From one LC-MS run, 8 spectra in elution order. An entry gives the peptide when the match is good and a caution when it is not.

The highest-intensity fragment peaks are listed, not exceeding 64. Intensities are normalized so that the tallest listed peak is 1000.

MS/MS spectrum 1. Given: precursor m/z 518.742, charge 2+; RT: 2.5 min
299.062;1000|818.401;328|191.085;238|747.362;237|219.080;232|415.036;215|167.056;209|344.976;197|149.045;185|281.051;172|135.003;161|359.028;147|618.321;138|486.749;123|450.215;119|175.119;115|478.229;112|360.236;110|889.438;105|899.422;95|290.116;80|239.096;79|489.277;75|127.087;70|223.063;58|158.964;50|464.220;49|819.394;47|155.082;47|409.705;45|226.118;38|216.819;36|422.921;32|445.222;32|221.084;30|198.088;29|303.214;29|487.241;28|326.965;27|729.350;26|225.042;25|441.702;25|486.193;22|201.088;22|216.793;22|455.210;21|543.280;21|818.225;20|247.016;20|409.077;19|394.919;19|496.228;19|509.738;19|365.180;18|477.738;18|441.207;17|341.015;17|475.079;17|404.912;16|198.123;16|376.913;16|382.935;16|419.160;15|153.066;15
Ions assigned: y1 +R 175.119, y2 +K[Carbamidomethyl] 360.236, y3 +E 489.277, y4 +E 618.321, y5 +E 747.362, y6 +A 818.401, y6(2+) 409.705, y7 +A 889.438, y7(2+) 445.222, b2 +M[Oxidation]A 219.080, b3 +A 290.116, b4 +E 419.160, y5-H2O 729.350, y5-H2O(2+) 365.180, b2-CH4SO 155.082, b3-CH4SO 226.118, a2 191.085, precursor-H2O(2+) 509.738
Interpretation: M[Oxidation]AAEEEK[Carbamidomethyl]R
Assignment confidence: 55%
Other candidates: M[Oxidation]AAEEE[Carbamidomethyl]KR (20%)
The fragments leave the site open.
Measured neutral mass: 1035.469 Da

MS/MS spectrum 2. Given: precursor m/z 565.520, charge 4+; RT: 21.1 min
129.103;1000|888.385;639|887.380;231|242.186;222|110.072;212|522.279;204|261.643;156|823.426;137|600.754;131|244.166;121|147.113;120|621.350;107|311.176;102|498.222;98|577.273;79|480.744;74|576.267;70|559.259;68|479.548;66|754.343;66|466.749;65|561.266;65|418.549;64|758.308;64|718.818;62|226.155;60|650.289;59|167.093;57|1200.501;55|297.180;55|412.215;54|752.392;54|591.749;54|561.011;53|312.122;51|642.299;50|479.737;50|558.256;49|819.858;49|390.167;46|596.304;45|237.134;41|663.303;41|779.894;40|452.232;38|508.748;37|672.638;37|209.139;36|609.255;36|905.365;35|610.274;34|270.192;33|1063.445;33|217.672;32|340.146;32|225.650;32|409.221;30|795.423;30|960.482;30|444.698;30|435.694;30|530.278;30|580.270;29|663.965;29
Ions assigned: y1 +K 147.113, y2 +P 244.166, y6 758.308, y7 +F 905.365, y9 +H[Carbamidomethyl]T 1200.501, y9(2+) 600.754, y10(2+) +V 650.289, y11(2+) +H 718.818, y11(3+) 479.548, y12(2+) +A 754.343, y13(2+) +M 819.858, y16(3+) +HDV 663.965, y16(4+) 498.222, b2 +LR 270.192, b4 +HD 522.279, b4(2+) 261.643, b5 +V 621.350, b5(2+) 311.176, b6 +M 752.392, b7 +A 823.426, b7(2+) 412.215, b8 +H 960.482, b8(2+) 480.744, b9(2+) +V 530.278, b10(3+) +H[Carbamidomethyl] 418.549, b11(3+) +T 452.232, b13(2+) +FG 779.894, b16(3+) +HC[Carbamidomethyl]C[Carbamidomethyl] 672.638, y1-H2O 129.103, y2-H2O 226.155, y9-H2O(2+) 591.749, precursor-H2O(4+) 561.011, precursor-NH3(4+) 561.266, int(HV-CO) 209.139, int(HV) 237.134, int(MAH) 340.146, immonium H 110.072
Interpretation: LRHDVMAHVH[Carbamidomethyl]TFGHC[Carbamidomethyl]C[Carbamidomethyl]PK
Assignment confidence: 35%
Other candidates: LRHDVMAHVHTFGH[Carbamidomethyl]C[Carbamidomethyl]C[Carbamidomethyl]PK (25%)
The fragments leave the site open.
Measured neutral mass: 2258.051 Da

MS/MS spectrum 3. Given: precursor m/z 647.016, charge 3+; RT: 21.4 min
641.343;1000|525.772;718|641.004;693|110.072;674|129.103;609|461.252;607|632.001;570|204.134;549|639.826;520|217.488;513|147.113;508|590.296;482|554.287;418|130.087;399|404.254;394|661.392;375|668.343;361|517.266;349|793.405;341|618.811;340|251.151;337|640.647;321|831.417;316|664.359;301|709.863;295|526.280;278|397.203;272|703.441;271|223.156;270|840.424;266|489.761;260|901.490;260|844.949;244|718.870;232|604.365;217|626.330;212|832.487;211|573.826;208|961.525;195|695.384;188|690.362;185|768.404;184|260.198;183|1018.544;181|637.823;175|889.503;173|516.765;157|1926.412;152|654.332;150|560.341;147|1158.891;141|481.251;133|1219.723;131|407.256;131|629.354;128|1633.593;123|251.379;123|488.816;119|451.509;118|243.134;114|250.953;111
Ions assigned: y1 +K 147.113, y2 +L 260.198, y4 +GS 404.254, y6 +TV 604.365, y7 +V 703.441, y8 +E[Carbamidomethyl] 889.503, y9 +E 1018.544, y10(2+) +K 573.826, y14(2+) 844.949, y15(2+) +L 901.490, b2 +HL 251.151, b3 +R 407.256, b3(2+) 204.134, b5 +QE 664.359, b6 +E 793.405, b6(2+) 397.203, b7(2+) +K 461.252, b8(2+) +E 525.772, b9(2+) +E[Carbamidomethyl] 618.811, b10(2+) +V 668.343, b11(2+) +T 718.870, b12(2+) +V 768.404, b14(2+) +GS 840.424, y1-H2O 129.103, y1-NH3 130.087, y11-H2O(2+) 629.354, b8-H2O(2+) 516.765, b8-NH3(2+) 517.266, b11-H2O(2+) 709.863, b14-H2O(2+) 831.417, a2 223.156, precursor-H2O(3+) 641.004, precursor-NH3(3+) 641.343, immonium H 110.072
Interpretation: HLRQEEKEE[Carbamidomethyl]VTVGSLK
Assignment confidence: 30%
Other candidates: HLRQEEK[Carbamidomethyl]EEVTVGSLK (20%); HLRQEEKE[Carbamidomethyl]EVTVGSLK (15%)
The fragments leave the site open.
Measured neutral mass: 1938.026 Da

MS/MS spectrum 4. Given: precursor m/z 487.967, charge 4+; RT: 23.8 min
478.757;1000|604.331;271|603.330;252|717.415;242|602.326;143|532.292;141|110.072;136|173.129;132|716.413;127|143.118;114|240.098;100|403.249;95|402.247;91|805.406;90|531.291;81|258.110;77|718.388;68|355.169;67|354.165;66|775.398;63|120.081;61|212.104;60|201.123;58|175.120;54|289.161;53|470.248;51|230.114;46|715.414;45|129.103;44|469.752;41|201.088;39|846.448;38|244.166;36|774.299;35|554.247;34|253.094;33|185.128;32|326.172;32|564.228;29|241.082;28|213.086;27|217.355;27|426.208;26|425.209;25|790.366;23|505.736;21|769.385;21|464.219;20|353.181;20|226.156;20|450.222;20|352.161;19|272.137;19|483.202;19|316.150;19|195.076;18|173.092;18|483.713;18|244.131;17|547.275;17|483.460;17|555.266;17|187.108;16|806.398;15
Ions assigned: y2 +PK 244.166, y4 +C[Carbamidomethyl]C[Carbamidomethyl] 564.228, y6 +GH[Oxidation] 774.299, b2 +HD 253.094, b3 +V 352.161, b4 +M 483.202, b5 +A 554.247, b7 +HV 790.366, b8(2+) +H 464.219, y1-H2O 129.103, y2-H2O 226.156, b9-H2O(2+) 505.736, precursor-H2O(4+) 483.460, precursor-NH3(4+) 483.713, immonium H 110.072, immonium F 120.081
Interpretation: HDVMAHVHTFGH[Oxidation]C[Carbamidomethyl]C[Carbamidomethyl]PK
Assignment confidence: 35%
Measured neutral mass: 1947.839 Da

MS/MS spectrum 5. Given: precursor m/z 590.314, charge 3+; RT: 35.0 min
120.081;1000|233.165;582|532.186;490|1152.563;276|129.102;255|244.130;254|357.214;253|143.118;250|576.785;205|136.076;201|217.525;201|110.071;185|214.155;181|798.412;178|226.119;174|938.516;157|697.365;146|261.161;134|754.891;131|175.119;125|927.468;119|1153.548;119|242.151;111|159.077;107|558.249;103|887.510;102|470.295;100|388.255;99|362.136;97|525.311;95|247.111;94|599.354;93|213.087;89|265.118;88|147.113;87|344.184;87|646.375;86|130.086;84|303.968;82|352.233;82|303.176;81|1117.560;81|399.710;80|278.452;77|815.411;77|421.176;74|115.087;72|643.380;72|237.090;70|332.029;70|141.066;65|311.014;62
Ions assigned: y1 +K 147.113, y4 +AGI 388.255, y5 +H 525.311, y7 +GD 697.365, y8 +T 798.412, y8(2+) 399.710, y11 +PQQ[Deamidated] 1152.563, y11(2+) 576.785, y14(2+) +DKL 754.891, b2 +FL 261.161, y1-H2O 129.102, y1-NH3 130.086, b4-NH3(2+) 244.130, b5-H2O 599.354, a2 233.165, int(TG-H2O) 141.066, int(TG) 159.077, int(PQ) 226.119, int(AGI) 242.151, int(LDK) 357.214, int(LDKL) 470.295, immonium H 110.071, immonium F 120.081
Interpretation: FLDKLPQQ[Deamidated]TGDHAGIK
Assignment confidence: 80%
Other candidates: FLDKLPQ[Deamidated]QTGDHAGIK (15%)
The fragments leave the site open.
Protein: Stimulator of interferon genes protein (STING1, Q86WV6)
Residues: 221-236
Measured neutral mass: 1767.920 Da

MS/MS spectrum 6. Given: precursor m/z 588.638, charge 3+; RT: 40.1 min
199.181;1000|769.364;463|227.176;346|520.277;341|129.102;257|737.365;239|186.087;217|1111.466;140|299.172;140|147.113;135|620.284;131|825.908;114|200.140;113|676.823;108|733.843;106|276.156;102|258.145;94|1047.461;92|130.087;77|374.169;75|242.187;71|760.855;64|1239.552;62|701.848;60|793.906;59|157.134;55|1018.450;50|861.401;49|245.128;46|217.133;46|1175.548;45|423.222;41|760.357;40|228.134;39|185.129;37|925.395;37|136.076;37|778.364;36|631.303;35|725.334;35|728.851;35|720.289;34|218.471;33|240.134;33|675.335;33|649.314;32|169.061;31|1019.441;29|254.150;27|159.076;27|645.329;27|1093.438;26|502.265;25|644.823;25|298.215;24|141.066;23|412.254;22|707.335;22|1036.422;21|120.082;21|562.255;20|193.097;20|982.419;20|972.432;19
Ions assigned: y1 +K 147.113, y2 +E 276.156, y3 +F 423.222, y4 +P 520.277, y5 +E 649.314, y6 +E 778.364, y7 +M[Oxidation] 925.395, y8 +E[Carbamidomethyl] 1111.466, y9 +K 1239.552, y9(2+) 620.284, y10(2+) +L 676.823, y11(2+) +N 733.843, y12(2+) +A 769.364, y13(2+) +L 825.908, b2 +LL 227.176, b3 +A 298.215, b4 +N 412.254, y1-H2O 129.102, y1-NH3 130.087, y2-H2O 258.145, y4-H2O 502.265, y5-H2O 631.303, y6-H2O 760.357, y7-CH4SO 861.401, y8-CH4SO 1047.461, y8-H2O 1093.438, y10-CH4SO(2+) 644.823, y11-CH4SO(2+) 701.848, y11-NH3(2+) 725.334, y12-CH4SO(2+) 737.365, y12-NH3(2+) 760.855, y13-CH4SO(2+) 793.906, a2 199.181, int(LA-CO) 157.134, int(LA) 185.129, int(AN) 186.087, int(NL-CO) 200.140, int(PF-CO) 217.133, int(NL) 228.134, int(LK) 242.187, int(PF) 245.128, int(LAN) 299.172, int(EPF) 374.169, immonium F 120.082, y10-CH4SO(2+)+i 645.329
Interpretation: LLANLKE[Carbamidomethyl]M[Oxidation]EEPFEK
Assignment confidence: 65%
Other candidates: LLANLK[Carbamidomethyl]EM[Oxidation]EEPFEK (10%)
The fragments leave the site open.
Measured neutral mass: 1762.892 Da

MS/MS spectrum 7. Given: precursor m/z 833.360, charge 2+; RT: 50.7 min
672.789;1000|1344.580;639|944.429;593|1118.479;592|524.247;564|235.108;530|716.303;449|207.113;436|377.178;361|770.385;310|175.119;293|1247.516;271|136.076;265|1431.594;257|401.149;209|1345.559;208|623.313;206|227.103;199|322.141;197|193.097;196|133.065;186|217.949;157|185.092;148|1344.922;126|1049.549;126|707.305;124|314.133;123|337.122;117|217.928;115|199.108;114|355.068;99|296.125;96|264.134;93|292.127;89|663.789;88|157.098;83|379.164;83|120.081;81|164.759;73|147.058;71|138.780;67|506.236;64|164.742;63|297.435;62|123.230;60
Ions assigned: y1 +R 175.119, y3 +SD 377.178, y4 +F 524.247, y5 +V 623.313, y6 +F 770.385, y8 +M[Carbamidomethyl]C[Carbamidomethyl] 1118.479, y9 +E 1247.516, y10 +P 1344.580, y10(2+) 672.789, y11 +S 1431.594, y11(2+) 716.303, b2 +YA 235.108, b3 +S 322.141, y4-H2O 506.236, y10-H2O(2+) 663.789, y11-H2O(2+) 707.305, a2 207.113, int(SP-CO) 157.098, int(SP) 185.092, int(PE-CO) 199.108, int(PE) 227.103, int(SPE-H2O) 296.125, int(SPE) 314.133, immonium F 120.081, immonium Y 136.076
Interpretation: YASPEM[Carbamidomethyl]C[Carbamidomethyl]FVFSDR
Assignment confidence: 70%
Measured neutral mass: 1664.705 Da

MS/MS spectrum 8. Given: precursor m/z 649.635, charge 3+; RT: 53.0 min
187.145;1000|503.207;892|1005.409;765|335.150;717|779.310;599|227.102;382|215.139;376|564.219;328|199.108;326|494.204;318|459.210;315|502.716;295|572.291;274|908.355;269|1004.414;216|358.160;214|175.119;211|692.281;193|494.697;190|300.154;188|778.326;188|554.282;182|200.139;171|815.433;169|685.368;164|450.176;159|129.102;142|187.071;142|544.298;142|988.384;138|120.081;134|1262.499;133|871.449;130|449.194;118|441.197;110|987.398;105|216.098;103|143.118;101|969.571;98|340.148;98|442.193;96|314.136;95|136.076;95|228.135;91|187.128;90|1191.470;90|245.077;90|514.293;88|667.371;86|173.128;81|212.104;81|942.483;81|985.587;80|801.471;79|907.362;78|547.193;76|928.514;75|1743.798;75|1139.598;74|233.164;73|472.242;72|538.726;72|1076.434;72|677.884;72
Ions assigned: y1 +R 175.119, y2 +C[Carbamidomethyl] 335.150, y3 +N[Deamidated] 450.176, y4 +N 564.219, y5 +Q 692.281, y6 +S 779.310, y7 +E 908.355, y8 +P 1005.409, y8(2+) 503.207, y9 +A 1076.434, y9(2+) 538.726, y10 +D 1191.470, y11 +A 1262.499, b2 +TL 215.139, b4 +ED 459.210, b5 +I 572.291, b6 +L 685.368, b8 +AD 871.449, b9 +A 942.483, y4-NH3 547.193, y8-H2O 987.398, y8-NH3 988.384, y8-H2O(2+) 494.204, y8-NH3(2+) 494.697, b4-H2O 441.197, b5-H2O 554.282, b6-H2O 667.371, a2 187.145, a5 544.298, int(AD) 187.071, int(PE-CO) 199.108, int(SQ) 216.098, int(PE) 227.102, int(ED) 245.077, int(LAD) 300.154, int(PES) 314.136, int(LED-H2O) 340.148, int(LED) 358.160, int(PESQ) 442.193
Interpretation: TLEDILADAPESQNN[Deamidated]C[Carbamidomethyl]R
Assignment confidence: 90%
Other candidates: TLEDILADAPESQN[Deamidated]NC[Carbamidomethyl]R (10%)
The fragments leave the site open.
Calculated monoisotopic mass: 1945.8687 Da
Protein: Stimulator of interferon genes protein (STING1, Q86WV6)
Residues: 294-310
Measured neutral mass: 1945.883 Da
Residues whose order the peaks leave open: T1-L2, E3-D4

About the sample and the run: The sample was obtained from Homo sapiens. Enzyme: trypsin. Spectra were recorded on Q Exactive using HCD fragmentation.